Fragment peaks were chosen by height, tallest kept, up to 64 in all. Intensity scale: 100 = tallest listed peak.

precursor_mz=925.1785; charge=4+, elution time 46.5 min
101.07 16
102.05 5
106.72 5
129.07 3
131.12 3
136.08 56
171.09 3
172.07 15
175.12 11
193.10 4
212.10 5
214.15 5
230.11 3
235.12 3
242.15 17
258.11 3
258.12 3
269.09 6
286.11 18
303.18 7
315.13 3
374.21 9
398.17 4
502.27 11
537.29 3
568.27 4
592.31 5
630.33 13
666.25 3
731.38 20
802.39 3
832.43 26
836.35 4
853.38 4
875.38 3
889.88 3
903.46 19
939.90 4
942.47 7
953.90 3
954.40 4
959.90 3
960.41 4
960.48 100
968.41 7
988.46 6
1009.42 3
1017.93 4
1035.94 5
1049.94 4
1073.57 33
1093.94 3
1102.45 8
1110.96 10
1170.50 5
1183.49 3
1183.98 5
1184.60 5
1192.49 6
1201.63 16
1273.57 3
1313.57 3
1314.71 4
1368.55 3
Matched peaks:
immonium Q: 101.07
immonium E: 102.05
int(GA): 129.07
immonium Y: 136.08
b2: 172.07
y1: 175.12
int(NP): 212.10
int(LQ-CO): 214.15
int(TQ): 230.11
int(PH): 235.12
int(LQ): 242.15
int(EQ): 258.11
a3: 258.12
b3-NH3: 269.09
b3: 286.11
y2: 303.18
int(QEG): 315.13
y3: 374.21
int(PNGE): 398.17
y4: 502.27
y10²⁺: 537.29
int(PNGEGL): 568.27
y11-H2O²⁺: 592.31
y5: 630.33
b7-NH3: 666.25
y6: 731.38
y7: 832.43
b9-NH3: 836.35
b9: 853.38
y8: 903.46
y9-H2O: 942.47
b17²⁺: 953.90
b17²⁺ iso1: 954.40
y9: 960.48
b18-NH3²⁺: 1009.42
b18²⁺: 1017.93
y10: 1073.57
b20-NH3²⁺: 1102.45
b20²⁺: 1110.96
b21-H2O²⁺: 1183.49
b21-NH3²⁺: 1183.98
y11-NH3: 1184.60
b21²⁺: 1192.49
y11: 1201.63
b12: 1273.57
y12: 1314.71
Ranked matches:
1. NGNPNGEGLPHWPEYDEQEGYLQIGATTQQAQR (confidence 99%)
Precursor error: +0.5 ppm; Explained intensity: 88%; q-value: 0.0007; Protein match: Carboxylesterase 1C (Ces1c, P23953); Location: 493-525; Measured neutral mass: 3696.685 Da

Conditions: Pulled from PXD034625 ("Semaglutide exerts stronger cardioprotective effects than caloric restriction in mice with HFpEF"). The sample comes from Mus musculus. The sample: material: blood plasma. The protein sample was treated with trypsin for digestion. Peptides were fragmented with HCD.